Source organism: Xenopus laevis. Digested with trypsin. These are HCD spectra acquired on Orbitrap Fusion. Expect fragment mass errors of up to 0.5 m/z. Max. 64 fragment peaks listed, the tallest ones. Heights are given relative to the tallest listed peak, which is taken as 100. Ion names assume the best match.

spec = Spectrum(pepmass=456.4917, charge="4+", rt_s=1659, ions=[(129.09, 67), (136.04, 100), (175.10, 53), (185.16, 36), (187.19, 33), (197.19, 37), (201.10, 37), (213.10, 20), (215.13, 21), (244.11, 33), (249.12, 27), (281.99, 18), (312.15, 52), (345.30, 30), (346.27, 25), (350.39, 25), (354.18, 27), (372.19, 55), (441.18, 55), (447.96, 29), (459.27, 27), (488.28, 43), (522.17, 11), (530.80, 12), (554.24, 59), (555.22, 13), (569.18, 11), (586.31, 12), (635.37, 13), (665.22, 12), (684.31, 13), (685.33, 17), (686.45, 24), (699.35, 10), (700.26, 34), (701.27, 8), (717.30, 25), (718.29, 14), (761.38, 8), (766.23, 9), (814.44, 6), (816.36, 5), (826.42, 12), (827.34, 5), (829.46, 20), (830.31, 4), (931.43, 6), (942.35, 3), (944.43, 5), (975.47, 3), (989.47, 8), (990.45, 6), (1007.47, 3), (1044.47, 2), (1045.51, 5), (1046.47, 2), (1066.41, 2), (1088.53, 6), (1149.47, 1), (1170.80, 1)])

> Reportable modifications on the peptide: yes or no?
No modification to report.

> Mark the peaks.
| m/z | ion |
|---|---|
| 175.10 | y1 |
| 312.15 | y2 |
| 441.18 | y3 |
| 554.24 | y4 |
| 717.30 | y5 |
| 816.36 | y6 |
| 931.43 | y7 |
| 1044.47 | y8 |
| 1007.47 | b9 |
| 635.37 | b11++ |
| 699.35 | y5-H2O |
| 700.26 | y5-NH3 |
| 761.38 | b7-H2O |
| 989.47 | b9-H2O |
| 1088.53 | b10-H2O |
| 201.10 | a2 |
| 136.04 | immonium Y |
| 555.22 | y4 13C |
| 701.27 | y5-NH3 13C |
| 718.29 | y5 13C |

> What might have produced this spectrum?
EVVHKDALDVYIEHR
ID confidence: 0.99
Other contenders: n/a

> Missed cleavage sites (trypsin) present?
The enzyme failed to cut after K5, giving a count of 1.

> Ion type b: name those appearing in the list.
b9 and b11.

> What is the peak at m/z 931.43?
The ion observed at m/z 931.43 is y7. It represents the last 7 residues (DVYIEHR), charge 1+.